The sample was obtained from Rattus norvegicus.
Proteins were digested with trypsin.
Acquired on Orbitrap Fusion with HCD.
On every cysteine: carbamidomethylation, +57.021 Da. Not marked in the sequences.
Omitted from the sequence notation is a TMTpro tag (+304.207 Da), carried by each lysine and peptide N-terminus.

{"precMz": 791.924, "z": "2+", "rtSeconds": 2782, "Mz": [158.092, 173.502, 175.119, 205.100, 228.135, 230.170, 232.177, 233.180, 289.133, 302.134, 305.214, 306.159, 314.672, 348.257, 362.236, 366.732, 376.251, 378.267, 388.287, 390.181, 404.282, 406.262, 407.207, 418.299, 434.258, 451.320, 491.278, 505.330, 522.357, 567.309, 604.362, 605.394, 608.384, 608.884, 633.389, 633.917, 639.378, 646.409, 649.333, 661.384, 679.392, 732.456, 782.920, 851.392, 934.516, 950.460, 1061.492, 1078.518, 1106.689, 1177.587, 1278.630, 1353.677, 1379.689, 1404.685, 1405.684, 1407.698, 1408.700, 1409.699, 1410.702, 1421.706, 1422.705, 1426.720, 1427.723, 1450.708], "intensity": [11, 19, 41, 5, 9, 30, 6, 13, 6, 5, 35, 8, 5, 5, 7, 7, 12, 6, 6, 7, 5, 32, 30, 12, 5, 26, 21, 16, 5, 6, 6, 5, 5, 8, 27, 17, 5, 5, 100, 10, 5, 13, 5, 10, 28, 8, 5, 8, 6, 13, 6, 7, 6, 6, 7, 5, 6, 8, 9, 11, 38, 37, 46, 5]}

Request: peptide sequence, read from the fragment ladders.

Precursor at m/z 791.924 and 2+, hence neutral mass 1581.833 Da.

y ions read from the C-terminal end; the starting point is water plus a proton (19.018):
y1 175.119: +156.101 = R
y2 306.159: +131.040 = M
y3 407.207: +101.048 = T
y5 649.333: +242.126 = possibly E + L/I (order not shown)
y7 851.392: +202.059 = possibly A + M, or D + S (order not shown)
y8 950.460: +99.068 = V
y9 1078.518: +128.058 = Q
y10 1177.587: +99.069 = V
The last y ion falls 405.25 short of MH+, which corresponds to T with the terminal +304.21

b-ion ladder, read starting at the N-terminus, from a single proton (1.007):
b1 406.262: +405.255 = T with the terminal +304.21
b2 505.330: +99.068 = V
b3 633.389: +128.059 = Q
b4 732.456: +99.067 = V
b6 934.516: +202.060 = possibly A + M, or D + S (order not shown)

Partial sequence: TVQV[gap 202.060][gap 242.126]TMR.

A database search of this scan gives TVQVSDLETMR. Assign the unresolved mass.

202.060 Da is SD, whose residues add up to 202.059.
242.126 Da is LE, whose residues add up to 242.127.
Peptide mass: 1581.836 Da (calculated).

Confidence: very strong, 99%
Peaks accounted for: {"158.092": "y(1)-NH3", "175.119": "y(1)", "228.135": "internal-VQ", "289.133": "y(2)-NH3", "302.134": "internal-VSD", "305.214": "tag ion", "306.159": "y(2)", "378.267": "a(1)", "390.181": "y(3)-NH3", "406.262": "b(1)", "407.207": "y(3)", "505.330": "b(2)", "605.394": "a(3)", "633.389": "b(3)", "649.333": "y(5)", "732.456": "b(4)", "782.920": "precursor-H2O(2+)", "851.392": "y(7)", "934.516": "b(6)", "950.460": "y(8)", "1061.492": "y(9)-NH3", "1078.518": "y(9)", "1177.587": "y(10)"}